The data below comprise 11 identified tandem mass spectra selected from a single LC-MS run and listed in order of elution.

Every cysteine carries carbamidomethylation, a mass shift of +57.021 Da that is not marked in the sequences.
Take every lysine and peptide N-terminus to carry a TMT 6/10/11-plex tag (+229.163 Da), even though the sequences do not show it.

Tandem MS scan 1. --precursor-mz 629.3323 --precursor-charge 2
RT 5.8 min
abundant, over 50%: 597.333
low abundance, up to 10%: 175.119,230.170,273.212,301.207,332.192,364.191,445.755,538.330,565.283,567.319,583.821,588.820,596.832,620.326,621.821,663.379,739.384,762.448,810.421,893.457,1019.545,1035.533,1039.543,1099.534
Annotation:
ion	m/z
y1 +R	175.119
y6	739.384
y7 +A	810.421
b1 +A	301.207
b5 2+	364.191
y8-CH4SO	893.457
b5-CH4SO	663.379
b6-CH4SO	762.448
b8-CH4SO	1019.545
a1	273.212
prec-CH4SO 2+	597.333
prec-H2O 2+	620.326
cleaved tag	230.170
Putative peptide: AM[+15.9949]AHAVQER
Conf.: very likely, 90%
Precursor error: +0.2 ppm | Matched intensity: 83% | Bond coverage: 5 of 8 | Species: Oceanidesulfovibrio marinus

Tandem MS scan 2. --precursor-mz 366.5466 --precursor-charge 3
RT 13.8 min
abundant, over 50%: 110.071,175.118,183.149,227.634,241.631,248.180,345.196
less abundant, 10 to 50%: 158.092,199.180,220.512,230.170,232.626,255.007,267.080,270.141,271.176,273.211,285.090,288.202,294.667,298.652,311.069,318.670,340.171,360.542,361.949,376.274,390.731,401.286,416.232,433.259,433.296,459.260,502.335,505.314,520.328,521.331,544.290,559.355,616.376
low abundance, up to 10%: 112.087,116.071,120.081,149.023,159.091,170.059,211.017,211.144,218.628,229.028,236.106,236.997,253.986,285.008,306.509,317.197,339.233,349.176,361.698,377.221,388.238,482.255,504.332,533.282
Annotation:
ion	m/z
y1 +R	175.118
y2 +L	288.202
y3 +L	401.286
y4 +T	502.335
y5 +G	559.355
y6 +G	616.376
y7 2+ +H	377.221
b1 +D	345.196
b2 +H	482.255
b2 2+	241.631
b3 2+ +G	270.141
b4 2+ +G	298.652
b5 2+ +T	349.176
y1-NH3	158.092
y2-NH3	271.176
b2-H2O 2+	232.626
b5-H2O 2+	340.171
prec-H2O 3+	360.542
imm. H	110.071
imm. R-NH3	112.087
cleaved tag	230.170
Putative peptide: DHGGTLLR
Conf.: near certain, 99%
Precursor error: -1.1 ppm | Matched intensity: 44% | Bond coverage: 7 of 7 | Species: Oceanidesulfovibrio marinus

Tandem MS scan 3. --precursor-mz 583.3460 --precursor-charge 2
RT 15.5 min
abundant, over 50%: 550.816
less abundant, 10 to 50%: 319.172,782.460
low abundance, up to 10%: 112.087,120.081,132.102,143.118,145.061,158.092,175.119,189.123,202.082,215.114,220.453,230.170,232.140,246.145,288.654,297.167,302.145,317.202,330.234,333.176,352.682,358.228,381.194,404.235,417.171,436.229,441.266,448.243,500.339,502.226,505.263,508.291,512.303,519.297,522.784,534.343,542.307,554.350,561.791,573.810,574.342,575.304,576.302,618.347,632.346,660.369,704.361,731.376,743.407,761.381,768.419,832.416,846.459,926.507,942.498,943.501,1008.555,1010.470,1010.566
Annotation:
ion	m/z
y3 +SAK	534.343
b1 +S	317.202
b2 +S	404.235
b4 +ID	632.346
prec-H2O 2+	574.342
cleaved tag	230.170
Putative peptide: SSIDSAK
Conf.: very likely, 85%
Precursor error: +1.6 ppm | Matched intensity: 6% | Bond coverage: 3 of 6 | Species: Oceanidesulfovibrio marinus
Probably co-isolated: QM[+15.9949]IIDSGR, 2+, precursor 582.82. Ions: y1 175.119, y2 232.140, y3 319.172, b2 505.263, b3 618.347, y6 660.369, b5 846.459

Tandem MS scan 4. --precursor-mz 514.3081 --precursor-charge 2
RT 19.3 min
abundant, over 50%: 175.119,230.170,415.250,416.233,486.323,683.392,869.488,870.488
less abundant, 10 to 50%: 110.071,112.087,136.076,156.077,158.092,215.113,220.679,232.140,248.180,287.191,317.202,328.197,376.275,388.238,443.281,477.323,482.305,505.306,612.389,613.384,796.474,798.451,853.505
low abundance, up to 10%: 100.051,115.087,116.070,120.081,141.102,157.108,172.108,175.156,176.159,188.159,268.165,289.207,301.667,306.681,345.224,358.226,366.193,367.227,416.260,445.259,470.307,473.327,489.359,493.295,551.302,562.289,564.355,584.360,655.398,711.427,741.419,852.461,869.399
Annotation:
ion	m/z
y1 +R	175.119
y2 +G	232.140
y3 +I	345.224
y4 +A	416.260
y7 +EPV	741.419
b1 +G	287.191
b2 +E	416.233
b5 +PVA	683.392
b6 +I	796.474
b7 +G	853.505
y1-H2O	157.108
y1-NH3	158.092
y2-NH3	215.113
y3-NH3	328.197
a2	388.238
a5	655.398
prec-H2O 2+	505.306
internal-PVA	268.165
imm. R-NH3	112.087
cleaved tag	230.170
Putative peptide: GEPVAIGR
Conf.: near certain, 99%
Precursor error: -0.8 ppm | Matched intensity: 42% | Bond coverage: 6 of 7 | Species: Oceanidesulfovibrio marinus

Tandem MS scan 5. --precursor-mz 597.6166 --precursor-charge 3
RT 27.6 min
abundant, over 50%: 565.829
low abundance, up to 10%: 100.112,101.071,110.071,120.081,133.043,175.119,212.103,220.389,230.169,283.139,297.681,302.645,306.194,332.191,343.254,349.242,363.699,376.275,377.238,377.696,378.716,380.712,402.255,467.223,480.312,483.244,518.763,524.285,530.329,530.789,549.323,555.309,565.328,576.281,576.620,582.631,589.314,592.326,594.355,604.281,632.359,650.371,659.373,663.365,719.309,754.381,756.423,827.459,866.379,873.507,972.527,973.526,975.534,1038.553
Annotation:
ion	m/z
y1 +R	175.119
y3 +YE	467.223
y4 +H	604.281
y4 2+	302.645
y5 +D	719.309
y6 +F	866.379
b2 +AT	402.255
b3 +F	549.323
b4 +T	650.371
b4-H2O	632.359
prec-CH4SO 3+	576.281
imm. Q	101.071
imm. H	110.071
imm. F	120.081
cleaved tag	230.169
prec-CH4SO 3+ 13C	576.620
Putative peptide: ATFTM[+15.9949]QFDHYER
Conf.: very likely, 90%
Precursor error: -0.9 ppm | Matched intensity: 17% | Bond coverage: 8 of 11 | Species: Oceanidesulfovibrio marinus
Probably co-isolated: LHNCPNAPEELLR, 3+, precursor 597.99. Ions: b2 480.312, y4 530.329, b3 594.355, y5 659.373, b4 754.381, y6 756.423, y7 827.459, y9 1038.553

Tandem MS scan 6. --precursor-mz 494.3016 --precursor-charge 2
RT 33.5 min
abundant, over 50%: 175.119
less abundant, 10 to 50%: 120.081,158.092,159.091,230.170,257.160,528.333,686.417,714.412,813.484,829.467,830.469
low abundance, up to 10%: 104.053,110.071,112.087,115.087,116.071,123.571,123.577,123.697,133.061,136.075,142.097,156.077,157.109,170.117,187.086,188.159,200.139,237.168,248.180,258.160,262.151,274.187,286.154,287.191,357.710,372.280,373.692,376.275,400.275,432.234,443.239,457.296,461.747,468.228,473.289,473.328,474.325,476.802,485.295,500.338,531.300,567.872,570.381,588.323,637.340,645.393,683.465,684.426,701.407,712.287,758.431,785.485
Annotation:
ion	m/z
y1 +R	175.119
y2 +V	274.187
y4 +AW	531.300
y5 +G	588.323
y6 +L	701.407
b1 +G	287.191
b2 +L	400.275
b3 +G	457.296
b4 +A	528.333
b5 +W	714.412
b6 +V	813.484
y1-H2O	157.109
y1-NH3	158.092
y2-NH3	257.160
y3-NH3	443.239
y5-NH3 2+	286.154
a2	372.280
a4	500.338
a5	686.417
a6	785.485
prec-H2O 2+	485.295
imm. R-NH3	112.087
imm. W	159.091
cleaved tag	230.170
Putative peptide: GLGAWVR
Conf.: near certain, 99%
Precursor error: +2.2 ppm | Matched intensity: 63% | Bond coverage: 6 of 6 | Species: Oceanidesulfovibrio marinus

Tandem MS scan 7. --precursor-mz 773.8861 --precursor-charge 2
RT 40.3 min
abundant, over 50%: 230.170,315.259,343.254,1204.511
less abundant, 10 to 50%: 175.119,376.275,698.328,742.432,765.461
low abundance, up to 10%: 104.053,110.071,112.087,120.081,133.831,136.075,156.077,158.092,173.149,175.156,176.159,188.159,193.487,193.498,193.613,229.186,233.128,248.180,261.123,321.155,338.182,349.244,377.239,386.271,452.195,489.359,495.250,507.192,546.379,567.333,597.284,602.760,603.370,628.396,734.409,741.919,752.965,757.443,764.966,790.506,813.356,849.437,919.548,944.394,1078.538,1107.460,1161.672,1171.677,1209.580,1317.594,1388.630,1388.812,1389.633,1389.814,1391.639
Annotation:
ion	m/z
y1 +R	175.119
y2 +Y	338.182
y5 +GAM	597.284
y6 +T	698.328
y7 +D	813.356
y8 +M	944.394
y9 +Y	1107.460
y10 +P	1204.511
y10 2+	602.760
b1 +I	343.254
b3 +PY	603.370
b4 +M	734.409
b5 +D	849.437
b8 +TGA	1078.538
b9 +M	1209.580
y1-NH3	158.092
y2-NH3	321.155
y3-NH3	452.195
a1	315.259
internal-PY-CO	233.128
internal-PY	261.123
internal-PYMD	507.192
imm. M	104.053
imm. R-NH3	112.087
imm. Y	136.075
cleaved tag	230.170
Putative peptide: IPYMDTGAMYR
Conf.: near certain, 99%
Precursor error: +3.5 ppm | Matched intensity: 71% | Bond coverage: 9 of 10 | Species: Oceanidesulfovibrio marinus

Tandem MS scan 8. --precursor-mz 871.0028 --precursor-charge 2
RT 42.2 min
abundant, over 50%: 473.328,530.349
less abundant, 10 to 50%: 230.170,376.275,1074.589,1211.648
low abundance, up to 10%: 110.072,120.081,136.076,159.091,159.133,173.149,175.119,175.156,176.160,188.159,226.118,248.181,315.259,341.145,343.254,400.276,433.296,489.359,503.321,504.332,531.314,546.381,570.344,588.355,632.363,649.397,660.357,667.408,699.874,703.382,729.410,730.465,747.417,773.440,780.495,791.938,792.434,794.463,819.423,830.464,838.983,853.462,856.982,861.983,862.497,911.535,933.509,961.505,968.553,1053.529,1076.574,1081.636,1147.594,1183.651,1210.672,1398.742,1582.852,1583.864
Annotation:
ion	m/z
y1 +K	376.275
y2 +G	433.296
y3 +P	530.349
y4 +H	667.408
y5 +I	780.495
y6 +M	911.535
y7 +G	968.553
y8 +L	1081.636
y9 +E	1210.672
y11 +GM	1398.742
y11 2+	699.874
b1 +I	343.254
b2 +G	400.276
b3 +M	531.314
b4 +E	660.357
b5 +L	773.440
b6 +G	830.464
b7 +M	961.505
b8 +I	1074.589
b9 +H	1211.648
y4-H2O	649.397
a1	315.259
a3	503.321
a4	632.363
a7	933.509
a9	1183.651
imm. H	110.072
cleaved tag	230.170
Putative peptide: IGMELGMIHPGK
Conf.: near certain, 99%
Precursor error: +4.5 ppm | Matched intensity: 52% | Bond coverage: 11 of 11 | Species: Oceanidesulfovibrio marinus

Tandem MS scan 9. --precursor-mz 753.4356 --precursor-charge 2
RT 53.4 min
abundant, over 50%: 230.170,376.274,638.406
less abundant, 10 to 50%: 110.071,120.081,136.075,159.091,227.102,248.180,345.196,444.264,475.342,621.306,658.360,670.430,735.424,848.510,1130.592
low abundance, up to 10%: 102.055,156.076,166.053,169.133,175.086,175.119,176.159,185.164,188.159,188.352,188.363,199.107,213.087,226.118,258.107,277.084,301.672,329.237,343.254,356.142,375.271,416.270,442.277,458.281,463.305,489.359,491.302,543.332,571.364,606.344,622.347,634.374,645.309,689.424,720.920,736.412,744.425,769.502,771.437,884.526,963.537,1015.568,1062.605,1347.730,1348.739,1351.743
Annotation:
ion	m/z
y1 +K	376.274
y2 +D	491.302
y3 +M	622.347
y4 +I	735.424
y5 +L	848.510
y6 +D	963.537
y7 +V	1062.605
b1 +D	345.196
b2 +V	444.264
b3 +V	543.332
b4 +D	658.360
b5 +L	771.437
b6 +I	884.526
b7 +M	1015.568
b8 +D	1130.592
a2	416.270
prec-H2O 2+	744.425
cleaved tag	230.170
Putative peptide: DVVDLIMDK
Conf.: near certain, 99%
Precursor error: -0.7 ppm | Matched intensity: 47% | Bond coverage: 8 of 8 | Species: Oceanidesulfovibrio marinus

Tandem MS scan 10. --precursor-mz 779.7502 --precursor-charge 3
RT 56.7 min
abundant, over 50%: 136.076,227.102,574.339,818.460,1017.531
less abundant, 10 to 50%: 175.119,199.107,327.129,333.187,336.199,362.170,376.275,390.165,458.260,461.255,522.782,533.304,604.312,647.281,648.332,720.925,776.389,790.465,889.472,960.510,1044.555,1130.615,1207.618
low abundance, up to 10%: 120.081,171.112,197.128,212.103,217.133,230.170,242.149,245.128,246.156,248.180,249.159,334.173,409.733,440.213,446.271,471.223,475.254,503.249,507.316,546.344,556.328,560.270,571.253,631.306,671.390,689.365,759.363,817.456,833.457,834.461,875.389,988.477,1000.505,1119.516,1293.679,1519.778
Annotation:
ion	m/z
y1 +R	175.119
y2 +A	246.156
y3 +S	333.187
y4 +L	446.271
y5 +S	533.304
y6 +D	648.332
y7 +Q	776.389
y8 +L	889.472
y9 +A	960.510
y10 +G	1017.531
y11 +I	1130.615
y12 +Y	1293.679
y14 +PE	1519.778
b3 +SGS	461.255
b4 +L	574.339
b5 +P	671.390
b6 +F	818.460
b8 +PE	1044.555
b9 +Y	1207.618
y6-NH3	631.306
y7-NH3	759.363
y10-NH3	1000.505
b4-H2O	556.328
a4	546.344
a6	790.465
internal-IG	171.112
internal-PE-CO	199.107
internal-PF-CO	217.133
internal-PE	227.102
internal-LQ	242.149
internal-PF	245.128
internal-YIG	334.173
internal-PEY	390.165
internal-PFPE	471.223
internal-PEYI	503.249
internal-PEYIG	560.270
imm. F	120.081
imm. Y	136.076
cleaved tag	230.170
Putative peptide: SGSLPFPEYIGALQDSLSAR
Conf.: near certain, 99%
Precursor error: +3.1 ppm | Matched intensity: 82% | Bond coverage: 16 of 19

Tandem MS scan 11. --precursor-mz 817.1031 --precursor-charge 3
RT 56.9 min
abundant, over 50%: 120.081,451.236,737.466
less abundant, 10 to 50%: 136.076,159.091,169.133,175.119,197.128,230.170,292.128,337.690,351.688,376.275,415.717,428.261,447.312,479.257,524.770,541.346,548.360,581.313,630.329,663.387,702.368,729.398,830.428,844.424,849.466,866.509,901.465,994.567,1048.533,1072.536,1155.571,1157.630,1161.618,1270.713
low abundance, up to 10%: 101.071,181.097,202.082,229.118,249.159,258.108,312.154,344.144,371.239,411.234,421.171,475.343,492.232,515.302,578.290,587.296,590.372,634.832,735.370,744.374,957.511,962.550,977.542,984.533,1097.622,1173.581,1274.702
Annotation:
ion	m/z
y1 +K	376.275
y2 +A	447.312
y3 +T	548.360
y4 +D	663.387
y5 +W	849.466
y6 +L	962.550
y17 3+	702.368
b3 +DVA	515.302
b4 +D	630.329
b5 +V	729.398
b6 +D	844.424
b7 +L	957.511
b8 +D	1072.536
b9 +T	1173.581
b9-H2O	1155.571
internal-DLD	344.144
imm. W	159.091
cleaved tag	230.170
Putative peptide: DVADVDLDTLNSLWDTAK
Conf.: near certain, 99%
Precursor error: +3.5 ppm | Matched intensity: 27% | Bond coverage: 14 of 17

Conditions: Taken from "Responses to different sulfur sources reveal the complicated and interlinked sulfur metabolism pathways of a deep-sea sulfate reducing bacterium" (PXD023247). The sample material stems from Oceanidesulfovibrio marinus. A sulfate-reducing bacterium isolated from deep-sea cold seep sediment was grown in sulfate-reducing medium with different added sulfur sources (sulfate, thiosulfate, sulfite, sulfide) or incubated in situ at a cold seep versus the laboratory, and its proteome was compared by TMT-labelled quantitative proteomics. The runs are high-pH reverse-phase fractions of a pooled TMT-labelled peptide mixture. Experimental condition: run type: fraction series; strain: CS1; material: cells. Enzyme: trypsin. Instrument and fragmentation method: Q Exactive Plus, HCD.